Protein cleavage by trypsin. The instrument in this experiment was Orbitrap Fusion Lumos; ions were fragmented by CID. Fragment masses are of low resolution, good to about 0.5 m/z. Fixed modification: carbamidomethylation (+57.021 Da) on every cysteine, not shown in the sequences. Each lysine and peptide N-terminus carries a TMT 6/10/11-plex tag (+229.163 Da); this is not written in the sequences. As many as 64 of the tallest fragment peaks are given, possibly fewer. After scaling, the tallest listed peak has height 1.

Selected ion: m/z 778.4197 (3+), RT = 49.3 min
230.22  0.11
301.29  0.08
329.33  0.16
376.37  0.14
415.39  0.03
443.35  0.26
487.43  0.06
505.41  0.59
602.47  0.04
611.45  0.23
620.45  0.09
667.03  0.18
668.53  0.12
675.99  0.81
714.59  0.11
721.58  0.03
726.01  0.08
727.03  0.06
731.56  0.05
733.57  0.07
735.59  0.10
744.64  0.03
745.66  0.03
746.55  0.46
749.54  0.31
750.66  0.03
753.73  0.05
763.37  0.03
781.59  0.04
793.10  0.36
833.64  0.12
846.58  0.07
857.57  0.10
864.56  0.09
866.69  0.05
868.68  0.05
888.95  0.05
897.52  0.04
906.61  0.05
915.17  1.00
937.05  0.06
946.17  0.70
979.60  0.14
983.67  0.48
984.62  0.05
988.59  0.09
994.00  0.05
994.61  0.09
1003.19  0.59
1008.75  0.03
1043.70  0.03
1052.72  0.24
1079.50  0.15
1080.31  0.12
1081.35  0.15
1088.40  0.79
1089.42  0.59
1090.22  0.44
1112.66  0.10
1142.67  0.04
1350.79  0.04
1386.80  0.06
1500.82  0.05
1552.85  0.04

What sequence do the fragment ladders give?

Neutral precursor mass: 2332.237 Da, from m/z 778.4197 at charge 3+.

In the y series, reading runs from the C-terminus and begins at water plus a proton (19.018):
y1 376.37: +357.35 = K(+229.16)
y2 505.41: +129.04 = E
y3 620.45: +115.04 = D
y4 749.54: +129.09 = E
y5 864.56: +115.02 = D
y7 1350.79: +486.23 = tentatively E + K(+229.16), order unknown
y9 1552.85: +202.06 = tentatively A + M, or D + S, or T + T, order unknown
From the end of the y ladder to the whole peptide (MH+): 780.39 = residues left unassigned

b ions read from the N-terminal end; the starting point is a proton (1.007):
b1 329.33: +328.32 = V with the terminal +229.16
b2 443.35: +114.02 = N
b4 668.53: +225.18 = tentatively P + Q, order unknown
b5 781.59: +113.06 = L/I
b6 868.68: +87.09 = S
b7 983.67: +114.99 = D
b8 1112.66: +128.99 = E

Joining the ladders at b 1112.66 and y 864.56: 357.03 = K(+229.16)

Putting the steps together: VN[225.18]LSDEKDEDEK. This is not a full sequence. Each L may be isoleucine.

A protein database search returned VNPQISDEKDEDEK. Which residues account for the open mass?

225.18: PQ, 225.111 by calculation
Its calculated mass is 2332.237 Da, and the precursor gives 2332.237.

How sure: confident
Peak identities: 376.37 -> y1; 505.41 -> y2; 620.45 -> y3; 749.54 -> y4; 864.56 -> y5; 611.45 -> y6++; 1350.79 -> y7; 675.99 -> y7++; 733.57 -> y8++; 1552.85 -> y9; 833.64 -> y10++; 897.52 -> y11++; 946.17 -> y12++; 1003.19 -> y13++; 329.33 -> b1; 443.35 -> b2; 668.53 -> b4; 781.59 -> b5; 868.68 -> b6; 983.67 -> b7; 1112.66 -> b8; 735.59 -> b9++; 793.10 -> b10++; 857.57 -> b11++; 915.17 -> b12++; 979.60 -> b13++; 487.43 -> y2-H2O; 846.58 -> y5-H2O; 667.03 -> y7-H2O++; 937.05 -> y12-H2O++; 301.29 -> a1; 415.39 -> a2; 750.66 -> y4 isotope; 984.62 -> b7 isotope